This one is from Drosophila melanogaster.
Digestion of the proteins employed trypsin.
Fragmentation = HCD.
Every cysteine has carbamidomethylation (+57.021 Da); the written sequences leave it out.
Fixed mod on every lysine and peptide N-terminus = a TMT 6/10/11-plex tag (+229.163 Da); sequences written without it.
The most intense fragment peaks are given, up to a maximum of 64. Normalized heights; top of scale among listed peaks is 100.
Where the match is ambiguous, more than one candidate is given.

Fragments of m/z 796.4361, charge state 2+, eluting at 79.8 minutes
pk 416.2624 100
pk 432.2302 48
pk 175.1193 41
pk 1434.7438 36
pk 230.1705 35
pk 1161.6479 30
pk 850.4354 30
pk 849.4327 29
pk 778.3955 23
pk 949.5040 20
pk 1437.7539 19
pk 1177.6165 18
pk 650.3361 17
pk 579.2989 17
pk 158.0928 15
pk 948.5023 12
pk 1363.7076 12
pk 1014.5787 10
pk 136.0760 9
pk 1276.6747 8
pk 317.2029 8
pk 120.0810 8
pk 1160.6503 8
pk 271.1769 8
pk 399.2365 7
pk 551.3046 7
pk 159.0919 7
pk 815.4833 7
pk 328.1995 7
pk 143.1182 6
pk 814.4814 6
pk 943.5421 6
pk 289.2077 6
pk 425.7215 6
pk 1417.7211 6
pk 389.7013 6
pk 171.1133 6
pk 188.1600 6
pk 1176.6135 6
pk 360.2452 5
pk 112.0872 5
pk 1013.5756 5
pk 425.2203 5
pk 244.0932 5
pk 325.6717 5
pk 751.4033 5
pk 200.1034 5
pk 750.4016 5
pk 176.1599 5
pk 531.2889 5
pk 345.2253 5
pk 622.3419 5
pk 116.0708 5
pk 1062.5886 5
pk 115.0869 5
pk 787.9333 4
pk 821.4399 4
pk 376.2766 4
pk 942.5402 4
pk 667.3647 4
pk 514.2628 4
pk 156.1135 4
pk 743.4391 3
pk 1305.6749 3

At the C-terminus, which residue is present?
Arginine (R)

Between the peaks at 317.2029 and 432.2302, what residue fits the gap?
The difference is 115.0273, which corresponds to aspartate (D), residue mass 115.0269.

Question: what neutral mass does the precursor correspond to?
Taking the proton mass 1.00728 off the m/z and then multiplying by 2 gives 1590.858 Da.

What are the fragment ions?
Imm-R-NH3 112.09; Imm-F 120.08; int(AV-CO) 143.12; y1-NH3 158.09; int(AV) 171.11; y1 175.12; int(AQ) 200.10; cleaved tag 230.17; int(DAG) 244.09; y2-NH3 271.18; a1 289.21; b1 317.20; y3-NH3 328.20; y3 345.23; y4-NH3 399.24; y4 416.26; b2 432.23; y5-NH3 514.26; y5 531.29; a3 551.30; b3 579.30; a4 622.34; b4 650.34; y7 743.44; a5 750.40; b5 778.40; y8 814.48; a6 821.44; b6 849.43; b6 13C 850.44; y9 942.54; b7 948.50; y10 1013.58; y11 1160.65; b9 1176.61

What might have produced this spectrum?
SDFAQAVIDAGLR
How sure: near certain, 99%
Other contenders: -